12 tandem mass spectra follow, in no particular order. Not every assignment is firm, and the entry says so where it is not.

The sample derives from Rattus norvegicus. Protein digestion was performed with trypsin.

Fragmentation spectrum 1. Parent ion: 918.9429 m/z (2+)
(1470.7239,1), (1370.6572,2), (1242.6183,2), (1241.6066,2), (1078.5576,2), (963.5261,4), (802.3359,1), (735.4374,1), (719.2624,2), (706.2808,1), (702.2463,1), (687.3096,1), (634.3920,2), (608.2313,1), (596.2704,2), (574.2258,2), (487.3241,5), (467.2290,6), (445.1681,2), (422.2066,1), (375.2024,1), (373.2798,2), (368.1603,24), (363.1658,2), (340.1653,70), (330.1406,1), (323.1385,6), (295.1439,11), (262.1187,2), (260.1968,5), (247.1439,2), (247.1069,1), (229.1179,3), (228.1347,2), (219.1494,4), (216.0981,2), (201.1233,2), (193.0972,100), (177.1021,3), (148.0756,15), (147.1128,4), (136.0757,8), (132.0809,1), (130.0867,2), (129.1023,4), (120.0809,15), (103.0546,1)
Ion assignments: y(1) (147.1128), y(2) (260.1968), y(3) (373.2798), y(4) (487.3241), y(5) (634.3920), y(6) (735.4374), y(9) (963.5261), y(10) (1078.5576), y(11) (1241.6066), y(12) (1370.6572), b(2) (368.1603), b(3) (467.2290), b(4) (596.2704), y(1)-18 (129.1023), y(1)-17 (130.0867), a(1) (193.0972), a(2) (340.1653), int VE-28 (201.1233), int NT (216.0981), int FV-28 (219.1494), int NI (228.1347), int VE (229.1179), int FV (247.1439), int FN (262.1187), int GGNT (330.1406), int NTF (363.1658), int FNI (375.2024), imm. F (120.0809), imm. Y (136.0757), y(11) M+1 (1242.6183)
Leading candidate: [+57.0215]-YFVEYDGGNTFNILK [75%]; alternatively something else [25%]

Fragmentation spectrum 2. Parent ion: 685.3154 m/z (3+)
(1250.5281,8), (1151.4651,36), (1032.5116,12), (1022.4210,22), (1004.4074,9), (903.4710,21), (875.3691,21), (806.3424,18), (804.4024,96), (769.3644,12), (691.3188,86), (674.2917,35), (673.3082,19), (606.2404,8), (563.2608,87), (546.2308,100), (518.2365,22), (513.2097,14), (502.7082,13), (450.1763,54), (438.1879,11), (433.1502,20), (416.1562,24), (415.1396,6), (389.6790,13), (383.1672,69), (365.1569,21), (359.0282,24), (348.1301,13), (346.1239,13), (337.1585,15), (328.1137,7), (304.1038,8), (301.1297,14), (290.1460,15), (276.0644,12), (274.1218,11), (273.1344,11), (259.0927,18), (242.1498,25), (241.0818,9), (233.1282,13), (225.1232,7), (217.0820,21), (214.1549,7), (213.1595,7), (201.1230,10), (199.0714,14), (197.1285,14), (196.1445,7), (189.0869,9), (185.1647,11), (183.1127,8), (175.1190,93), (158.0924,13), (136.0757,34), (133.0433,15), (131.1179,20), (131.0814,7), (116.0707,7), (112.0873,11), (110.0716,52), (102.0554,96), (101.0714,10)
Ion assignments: y(1) (175.1190), y(2) (290.1460), y(3) (450.1763), y(4) (563.2608), y(5) (691.3188), y(6) (804.4024), y(7) (903.4710), y(8) (1032.5116), b(2) (189.0869), b(3) (383.1672), b(4) (546.2308), b(6) (806.3424), b(8) (1022.4210), b(9) (1151.4651), b(10) (1250.5281), y(1)-17 (158.0924), y(3)-17 (433.1502), y(5)-18 (673.3082), y(5)-17 (674.2917), y(5)-18^2+ (337.1585), b(3)-18 (365.1569), b(7)-18 (875.3691), b(7)-18^2+ (438.1879), b(8)-18 (1004.4074), b(8)-18^2+ (502.7082), a(4) (518.2365), int VL-28 (185.1647), int SE-18 (199.0714), int VL (213.1595), int LQ-28 (214.1549), int SE (217.0820), int EE-18 (241.0818), int LQ (242.1498), int EE (259.0927), int LC[+57.0215] (274.1218), int C[+57.0215]D (276.0644), int SEE-18 (328.1137), int SEE (346.1239), int PYSEE (606.2404), imm. Q (101.0714), imm. E (102.0554), imm. H (110.0716), imm. R-17 (112.0873), imm. C(cam) (133.0433), imm. Y (136.0757)
Leading candidate: TSH[+57.0215]YPYSEEVLQLC[+57.0215]DR [80%]; alternatively [+57.0215]-TSHYPYSEEVLQLC[+57.0215]DR [5%]
Same sequence; the site is what is uncertain.

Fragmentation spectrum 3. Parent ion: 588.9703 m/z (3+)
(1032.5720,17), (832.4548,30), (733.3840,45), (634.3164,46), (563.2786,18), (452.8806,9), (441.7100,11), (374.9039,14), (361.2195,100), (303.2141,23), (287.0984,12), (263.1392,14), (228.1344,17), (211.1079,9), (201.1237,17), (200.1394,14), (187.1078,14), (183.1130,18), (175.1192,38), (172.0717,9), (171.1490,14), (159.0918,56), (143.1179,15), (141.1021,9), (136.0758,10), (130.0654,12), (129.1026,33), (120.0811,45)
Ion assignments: y(1) (175.1192), y(2) (361.2195), y(4) (563.2786), y(5) (634.3164), y(6) (733.3840), y(7) (832.4548), y(9) (1032.5720), b(2) (228.1344), b(2)-17 (211.1079), a(2) (200.1394), int NG (172.0717), int SI-18 (183.1130), int SI (201.1237), int NGD (287.0984), imm. F (120.0811), imm. W (159.0918)
Leading candidate: LNGDWFSIVVASDK[+58.0055]R [75%]; alternatively something else [25%]

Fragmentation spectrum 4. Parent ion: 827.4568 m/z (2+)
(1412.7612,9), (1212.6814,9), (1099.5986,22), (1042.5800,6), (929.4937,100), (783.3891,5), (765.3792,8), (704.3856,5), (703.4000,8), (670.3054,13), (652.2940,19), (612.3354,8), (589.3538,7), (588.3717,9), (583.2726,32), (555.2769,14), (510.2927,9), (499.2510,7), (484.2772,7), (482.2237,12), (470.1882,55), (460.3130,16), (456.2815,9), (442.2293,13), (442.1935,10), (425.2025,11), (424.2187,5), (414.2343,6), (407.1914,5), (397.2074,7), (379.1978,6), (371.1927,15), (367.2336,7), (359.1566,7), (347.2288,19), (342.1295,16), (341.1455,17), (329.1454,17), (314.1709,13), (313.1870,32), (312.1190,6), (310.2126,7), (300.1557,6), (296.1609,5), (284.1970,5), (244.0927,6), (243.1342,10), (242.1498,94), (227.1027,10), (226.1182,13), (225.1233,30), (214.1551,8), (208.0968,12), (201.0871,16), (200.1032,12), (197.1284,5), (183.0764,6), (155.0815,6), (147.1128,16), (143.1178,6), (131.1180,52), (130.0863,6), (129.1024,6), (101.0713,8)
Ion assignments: y(1) (147.1128), y(3) (347.2288), y(4) (460.3130), y(5) (588.3717), y(6) (703.4000), y(8) (929.4937), y(9) (1042.5800), y(10) (1099.5986), y(11) (1212.6814), y(13) (1412.7612), b(2) (242.1498), b(3) (313.1870), b(4) (442.2293), b(6) (612.3354), y(1)-18 (129.1024), y(1)-17 (130.0863), b(2)-17 (225.1233), b(3)-17 (296.1609), b(4)-18 (424.2187), b(4)-17 (425.2025), a(2) (214.1551), a(4) (414.2343), int AE-18 (183.0764), int QA (200.1032), int AE (201.0871), int PQ[+0.9840] (227.1027), int EL (243.1342), int DQ (244.0927), int LGI (284.1970), int ELG (300.1557), int AEL (314.1709), int QAE (329.1454), int PQ[+0.9840]D (342.1295), int AELG (371.1927), int GIPQ[+0.9840] (397.2074), int PQ[+0.9840]DQ (470.1882), int PQ[+0.9840]DQI (583.2726), int PQ[+0.9840]DQIS (670.3054), imm. Q (101.0713)
Leading candidate: LQAELGIPQ[+0.9840]DQISIK [65%]; alternatively LQAELGIPQDQ[+0.9840]ISIK [35%]
Same sequence; the site is what is uncertain.

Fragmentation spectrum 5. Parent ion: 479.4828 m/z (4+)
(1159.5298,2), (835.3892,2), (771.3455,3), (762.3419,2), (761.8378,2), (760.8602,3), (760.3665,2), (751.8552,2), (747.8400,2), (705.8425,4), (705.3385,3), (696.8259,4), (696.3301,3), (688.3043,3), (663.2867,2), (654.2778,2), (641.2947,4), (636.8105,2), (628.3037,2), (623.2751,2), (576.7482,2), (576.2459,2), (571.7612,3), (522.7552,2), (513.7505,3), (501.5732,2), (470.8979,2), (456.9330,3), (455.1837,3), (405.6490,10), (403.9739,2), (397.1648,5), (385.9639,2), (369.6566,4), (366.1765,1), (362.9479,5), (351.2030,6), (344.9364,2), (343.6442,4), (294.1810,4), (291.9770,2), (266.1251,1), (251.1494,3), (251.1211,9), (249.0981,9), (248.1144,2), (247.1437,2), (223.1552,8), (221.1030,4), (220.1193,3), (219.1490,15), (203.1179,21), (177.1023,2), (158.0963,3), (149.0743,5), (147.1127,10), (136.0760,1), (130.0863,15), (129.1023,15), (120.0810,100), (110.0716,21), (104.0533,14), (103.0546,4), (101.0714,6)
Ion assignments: y(1) (147.1127), y(2) (294.1810), y(3) (351.2030), y(9)^2+ (522.7552), y(10) (1159.5298), y(11)^2+ (636.8105), y(12)^2+ (705.3385), b(2) (247.1437), y(1)-18 (129.1023), y(1)-17 (130.0863), y(9)-18^2+ (513.7505), y(10)-17^2+ (571.7612), y(11)-17^2+ (628.3037), y(12)-18^2+ (696.3301), y(12)-17^2+ (696.8259), y(13)-18^2+ (760.3665), y(13)-17^2+ (760.8602), a(2) (219.1490), int HI-28 (223.1552), int HI (251.1494), int QH (266.1251), int HID (366.1765), int MQH (397.1648), imm. Q (101.0714), imm. M (104.0533), imm. H (110.0716), imm. F (120.0810), y(12)^2+ M+1 (705.8425)
Leading candidate: VFMQHIDVLENSLGFK with a calcium ion in place of two protons (+37.947 Da) (unlocalised) [90%]

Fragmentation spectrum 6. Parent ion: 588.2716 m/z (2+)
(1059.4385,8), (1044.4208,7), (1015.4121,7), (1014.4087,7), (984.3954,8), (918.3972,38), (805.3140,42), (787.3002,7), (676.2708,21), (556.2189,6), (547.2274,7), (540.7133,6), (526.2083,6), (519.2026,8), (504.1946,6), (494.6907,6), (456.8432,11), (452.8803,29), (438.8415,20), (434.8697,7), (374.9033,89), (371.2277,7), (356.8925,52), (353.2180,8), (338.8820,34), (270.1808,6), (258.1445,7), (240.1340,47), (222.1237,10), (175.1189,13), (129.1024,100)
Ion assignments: y(1) (175.1189), y(5) (547.2274), y(6) (676.2708), y(7) (805.3140), y(8) (918.3972), b(2) (258.1445), b(3) (371.2277), y(7)-18 (787.3002), b(2)-18 (240.1340), b(3)-18 (353.2180), b(9)-17 (984.3954)
Leading candidate: EKIEEN[-17.0265]GSMR [70%]; alternatively something else [30%]

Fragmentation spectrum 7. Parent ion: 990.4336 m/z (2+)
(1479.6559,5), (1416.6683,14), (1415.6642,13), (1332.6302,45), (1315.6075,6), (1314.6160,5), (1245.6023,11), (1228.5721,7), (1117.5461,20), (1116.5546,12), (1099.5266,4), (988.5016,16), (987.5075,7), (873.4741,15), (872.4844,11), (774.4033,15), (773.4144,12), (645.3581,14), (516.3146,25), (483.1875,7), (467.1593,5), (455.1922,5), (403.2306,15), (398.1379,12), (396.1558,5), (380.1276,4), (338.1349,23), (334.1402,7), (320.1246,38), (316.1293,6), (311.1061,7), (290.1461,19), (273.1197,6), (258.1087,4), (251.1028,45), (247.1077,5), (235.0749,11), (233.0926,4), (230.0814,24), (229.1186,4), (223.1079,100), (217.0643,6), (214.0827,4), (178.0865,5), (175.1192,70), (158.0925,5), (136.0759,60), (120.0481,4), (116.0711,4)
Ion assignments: y(1) (175.1192), y(2) (290.1461), y(3) (403.2306), y(4) (516.3146), y(5) (645.3581), y(6) (774.4033), y(7) (873.4741), y(8) (988.5016), y(9) (1117.5461), y(10) (1245.6023), y(11) (1332.6302), y(12) (1479.6559), b(2) (251.1028), b(3) (338.1349), y(1)-17 (158.0925), y(2)-17 (273.1197), y(9)-18 (1099.5266), y(10)-17 (1228.5721), y(11)-18 (1314.6160), y(11)-17 (1315.6075), y(12)-64 (1415.6642), b(2)-18 (233.0926), b(3)-18 (320.1246), b(4)-18 (483.1875), a(2) (223.1079), int M[+15.9949]S-18 (217.0643), int VQ[+0.9840] (229.1186), int M[+15.9949]S (235.0749), int QE (258.1087), int YM[+15.9949] (311.1061), int SYM[+15.9949]-18 (380.1276), int SYM[+15.9949] (398.1379), imm. Y (136.0759), y(12)-64 M+1 (1416.6683)
Leading candidate: SYSYM[+15.9949]SQEDVQ[+0.9840]ELLDR [95%]

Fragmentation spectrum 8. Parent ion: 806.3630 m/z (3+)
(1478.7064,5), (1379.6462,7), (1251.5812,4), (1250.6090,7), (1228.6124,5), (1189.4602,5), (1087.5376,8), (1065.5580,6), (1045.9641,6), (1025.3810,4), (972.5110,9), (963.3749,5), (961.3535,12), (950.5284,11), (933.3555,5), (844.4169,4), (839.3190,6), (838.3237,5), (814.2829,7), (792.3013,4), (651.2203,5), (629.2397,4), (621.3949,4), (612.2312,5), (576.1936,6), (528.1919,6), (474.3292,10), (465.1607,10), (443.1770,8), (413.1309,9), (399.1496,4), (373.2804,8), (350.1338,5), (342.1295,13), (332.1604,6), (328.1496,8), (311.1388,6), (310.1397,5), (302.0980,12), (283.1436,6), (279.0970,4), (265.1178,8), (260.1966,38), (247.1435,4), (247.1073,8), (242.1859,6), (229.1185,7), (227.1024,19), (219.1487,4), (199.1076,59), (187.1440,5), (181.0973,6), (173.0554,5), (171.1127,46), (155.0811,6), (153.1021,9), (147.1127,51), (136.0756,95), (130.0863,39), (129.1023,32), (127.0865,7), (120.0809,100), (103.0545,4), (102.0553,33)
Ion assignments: y(1) (147.1127), y(2) (260.1966), y(3) (373.2804), y(3)^2+ (187.1440), y(4) (474.3292), y(5) (621.3949), y(9) (950.5284), y(10) (1065.5580), y(11) (1228.6124), y(12) (1379.6462), y(13) (1478.7064), b(2) (199.1076), b(3) (328.1496), b(4) (443.1770), b(6) (629.2397), b(7) (792.3013), b(10) (1189.4602), y(1)-18 (129.1023), y(1)-17 (130.0863), y(2)-18 (242.1859), b(2)-18 (181.0973), b(3)-18 (310.1397), a(2) (171.1127), int DG (173.0554), int FV-28 (219.1487), int PE (227.1024), int FV (247.1435), int YD (279.0970), int YF-28 (283.1436), int EDG (302.0980), int YF (311.1388), int PED (342.1295), int GEY (350.1338), int PEDG (399.1496), int DGEY (465.1607), int PEDGE (528.1919), imm. E (102.0553), imm. F (120.0809), imm. Y (136.0756)
Leading candidate: TPEDGEYFVEYDGGNTFTILK + a sodium ion in place of a proton (+21.982 Da) (site open) [90%]

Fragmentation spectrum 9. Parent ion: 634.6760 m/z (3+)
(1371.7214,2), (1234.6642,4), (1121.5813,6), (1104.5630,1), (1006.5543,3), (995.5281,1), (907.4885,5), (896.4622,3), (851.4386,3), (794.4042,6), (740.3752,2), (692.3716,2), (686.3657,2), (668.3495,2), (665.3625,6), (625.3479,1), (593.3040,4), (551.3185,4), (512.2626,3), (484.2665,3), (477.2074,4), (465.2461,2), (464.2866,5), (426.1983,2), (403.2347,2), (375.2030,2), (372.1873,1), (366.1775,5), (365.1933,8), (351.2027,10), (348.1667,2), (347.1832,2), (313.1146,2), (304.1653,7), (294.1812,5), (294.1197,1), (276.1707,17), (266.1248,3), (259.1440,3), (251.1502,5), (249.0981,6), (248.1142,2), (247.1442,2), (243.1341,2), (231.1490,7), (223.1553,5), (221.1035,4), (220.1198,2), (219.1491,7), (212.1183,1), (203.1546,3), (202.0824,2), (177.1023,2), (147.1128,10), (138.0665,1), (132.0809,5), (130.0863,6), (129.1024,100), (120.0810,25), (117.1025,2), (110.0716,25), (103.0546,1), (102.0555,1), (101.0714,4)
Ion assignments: y(1) (147.1128), y(2) (294.1812), y(3) (351.2027), y(4) (464.2866), y(5) (551.3185), y(6) (665.3625), y(7) (794.4042), y(8) (907.4885), y(9) (1006.5543), y(10) (1121.5813), y(11) (1234.6642), y(12) (1371.7214), y(12)^2+ (686.3657), b(2) (304.1653), b(3) (403.2347), b(5) (668.3495), b(7) (896.4622), b(8) (995.5281), y(1)-17 (130.0863), y(10)-17 (1104.5630), a(1) (129.1024), a(2) (276.1707), int NS (202.0824), int FV-28 (219.1491), int HI-28 (223.1553), int LE (243.1341), int FV (247.1442), int HI (251.1502), int QH (266.1248), int VQH (365.1933), int HID (366.1775), int NSLG (372.1873), int FVQ (375.2030), int HIDV (465.2461), int FVQH (512.2626), imm. Q (101.0714), imm. E (102.0555), imm. H (110.0716), imm. F (120.0810)
Leading candidate: [+57.0215]-VFVQHIDVLENSLGFK [75%]; alternatively something else [25%]

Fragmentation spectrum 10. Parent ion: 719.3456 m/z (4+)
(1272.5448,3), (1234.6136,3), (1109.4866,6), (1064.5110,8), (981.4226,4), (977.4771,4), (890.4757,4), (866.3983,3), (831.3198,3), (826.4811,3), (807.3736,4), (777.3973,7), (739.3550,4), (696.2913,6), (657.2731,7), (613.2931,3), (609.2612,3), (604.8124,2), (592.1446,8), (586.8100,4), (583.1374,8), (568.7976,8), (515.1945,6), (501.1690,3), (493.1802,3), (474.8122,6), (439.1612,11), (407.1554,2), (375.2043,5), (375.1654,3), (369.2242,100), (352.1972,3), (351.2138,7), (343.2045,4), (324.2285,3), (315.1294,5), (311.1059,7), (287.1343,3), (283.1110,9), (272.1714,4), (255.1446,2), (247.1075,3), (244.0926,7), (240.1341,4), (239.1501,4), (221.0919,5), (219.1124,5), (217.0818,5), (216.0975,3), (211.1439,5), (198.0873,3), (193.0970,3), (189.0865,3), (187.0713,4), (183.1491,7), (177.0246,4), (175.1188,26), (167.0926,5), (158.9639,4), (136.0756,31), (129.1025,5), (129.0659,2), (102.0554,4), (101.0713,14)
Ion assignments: y(1) (175.1188), y(2) (272.1714), y(3) (369.2242), y(5) (613.2931), y(6) (807.3736), y(8) (977.4771), y(9) (1064.5110), y(14)^2+ (739.3550), b(2) (311.1059), b(3) (439.1612), b(6) (777.3973), b(7) (890.4757), b(10) (1234.6136), y(2)-17 (255.1446), y(3)-18 (351.2138), y(3)-17 (352.1972), b(2)-64 (247.1075), b(3)-64 (375.1654), b(7)-64 (826.4811), a(2) (283.1110), int GA (129.0659), int PI-28 (183.1491), int AD (187.0713), int SE-28 (189.0865), int YG-28 (193.0970), int QS-18 (198.0873), int PI (211.1439), int QS (216.0975), int SE (217.0818), int YG (221.0919), int GAD (244.0926), int GADA (315.1294), int PII (324.2285), int YGAD (407.1554), imm. Q (101.0713), imm. E (102.0554), imm. Y (136.0756)
Leading candidate: M[+15.9949]YQKPIIQSEYGADAVSGLH[+57.0215]EDPPR [75%]; alternatively something else [25%]

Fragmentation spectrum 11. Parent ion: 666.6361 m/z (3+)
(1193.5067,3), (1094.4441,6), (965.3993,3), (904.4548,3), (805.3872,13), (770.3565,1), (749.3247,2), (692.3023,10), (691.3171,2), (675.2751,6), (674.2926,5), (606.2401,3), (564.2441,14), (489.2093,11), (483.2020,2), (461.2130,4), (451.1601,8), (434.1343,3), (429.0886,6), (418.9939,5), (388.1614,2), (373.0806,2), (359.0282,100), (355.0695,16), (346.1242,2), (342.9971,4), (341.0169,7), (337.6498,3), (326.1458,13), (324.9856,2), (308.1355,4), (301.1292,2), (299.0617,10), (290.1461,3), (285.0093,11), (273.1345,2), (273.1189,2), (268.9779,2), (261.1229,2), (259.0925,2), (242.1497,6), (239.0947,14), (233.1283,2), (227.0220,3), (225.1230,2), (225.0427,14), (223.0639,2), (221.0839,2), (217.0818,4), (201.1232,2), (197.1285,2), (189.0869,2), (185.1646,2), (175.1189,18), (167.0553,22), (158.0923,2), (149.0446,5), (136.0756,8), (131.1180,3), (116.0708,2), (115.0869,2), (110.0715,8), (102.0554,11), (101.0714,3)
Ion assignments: y(1) (175.1189), y(2) (290.1461), y(5) (692.3023), y(6) (805.3872), y(7) (904.4548), b(2) (189.0869), b(3) (326.1458), b(4) (489.2093), b(6) (749.3247), b(8) (965.3993), b(8)^2+ (483.2020), b(9) (1094.4441), b(10) (1193.5067), y(1)-17 (158.0923), y(2)-17 (273.1189), y(5)-18 (674.2926), y(5)-17 (675.2751), y(5)-18^2+ (337.6498), b(3)-18 (308.1355), a(4) (461.2130), int SEE (346.1242), int SHY (388.1614), int PYSEE (606.2401), imm. E (102.0554), imm. H (110.0715), imm. Y (136.0756)
Leading candidate: TSHYPYSEEVLQ[+0.9840]LC[+57.0215]DR [60%]; alternatively something else [40%]

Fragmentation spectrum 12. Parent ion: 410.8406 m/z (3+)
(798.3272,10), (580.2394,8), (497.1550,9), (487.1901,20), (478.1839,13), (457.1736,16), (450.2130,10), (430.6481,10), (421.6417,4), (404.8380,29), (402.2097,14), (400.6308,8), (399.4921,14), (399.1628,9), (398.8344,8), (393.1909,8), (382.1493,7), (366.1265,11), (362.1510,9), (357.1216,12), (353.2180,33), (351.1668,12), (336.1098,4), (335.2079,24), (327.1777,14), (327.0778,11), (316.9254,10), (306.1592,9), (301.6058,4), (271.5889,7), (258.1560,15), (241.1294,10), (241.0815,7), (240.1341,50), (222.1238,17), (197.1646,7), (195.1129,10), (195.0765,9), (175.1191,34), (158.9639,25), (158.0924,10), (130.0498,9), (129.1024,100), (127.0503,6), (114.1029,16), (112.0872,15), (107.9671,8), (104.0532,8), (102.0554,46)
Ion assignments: y(1) (175.1191), y(2) (306.1592), y(3) (393.1909), y(4) (450.2130), y(6)^2+ (366.1265), y(7)^2+ (430.6481), y(8)^2+ (487.1901), y(1)-17 (158.0924), y(6)-18^2+ (357.1216), y(7)-18^2+ (421.6417), y(8)-18^2+ (478.1839), b(2)-18 (240.1341), b(3)-18 (353.2180), b(6)-18^2+ (382.1493), a(1) (102.0554), precursor-18^3+ (404.8380), imm. M (104.0532), imm. R-17 (112.0872)
Leading candidate: EKIEENGSMR, carrying a calcium ion in place of two protons (+37.947 Da) at an undetermined site [90%]